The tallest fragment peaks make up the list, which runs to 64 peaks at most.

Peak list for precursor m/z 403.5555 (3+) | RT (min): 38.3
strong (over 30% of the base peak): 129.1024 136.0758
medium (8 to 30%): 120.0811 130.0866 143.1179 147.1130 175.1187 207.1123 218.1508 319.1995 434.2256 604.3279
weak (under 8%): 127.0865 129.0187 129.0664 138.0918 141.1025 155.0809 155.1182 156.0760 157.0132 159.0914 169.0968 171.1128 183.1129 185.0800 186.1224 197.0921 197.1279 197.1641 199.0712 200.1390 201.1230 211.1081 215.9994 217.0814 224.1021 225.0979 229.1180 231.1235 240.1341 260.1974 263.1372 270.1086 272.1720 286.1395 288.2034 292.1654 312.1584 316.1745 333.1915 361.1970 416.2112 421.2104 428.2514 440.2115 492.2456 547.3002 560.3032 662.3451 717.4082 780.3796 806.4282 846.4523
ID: AYKEIGLDTAK (high, 99%)
PTMs: none
Precursor error: -0.2 ppm
Share of listed intensity explained: 62%
Backbone bonds with an ion: 8 of 10
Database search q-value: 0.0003
Measured neutral mass: 1207.645 Da
Ion assignments: 147.1130 -> y1; 218.1508 -> y2; 319.1995 -> y3; 434.2256 -> y4; 547.3002 -> y5; 604.3279 -> y6; 717.4082 -> y7; 846.4523 -> y8; 492.2456 -> b4; 662.3451 -> b6; 129.1024 -> y1-H2O; 130.0866 -> y1-NH3; 200.1390 -> y2-H2O; 201.1230 -> y2-NH3; 416.2112 -> y4-H2O; 560.3032 -> y10-H2O(2+); 207.1123 -> a2; 286.1395 -> int(GLD); 421.2104 -> int(YKE); 428.2514 -> int(KEIG); 136.0758 -> imm Y

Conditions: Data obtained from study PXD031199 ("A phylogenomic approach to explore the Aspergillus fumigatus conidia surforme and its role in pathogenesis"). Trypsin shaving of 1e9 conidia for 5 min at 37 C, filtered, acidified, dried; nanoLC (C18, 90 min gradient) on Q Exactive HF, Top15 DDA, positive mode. Experimental condition: material: conidial surface peptides (trypsin shaving); medium: potato dextrose agar. Protease used: trypsin. Instrument of acquisition: Q Exactive HF.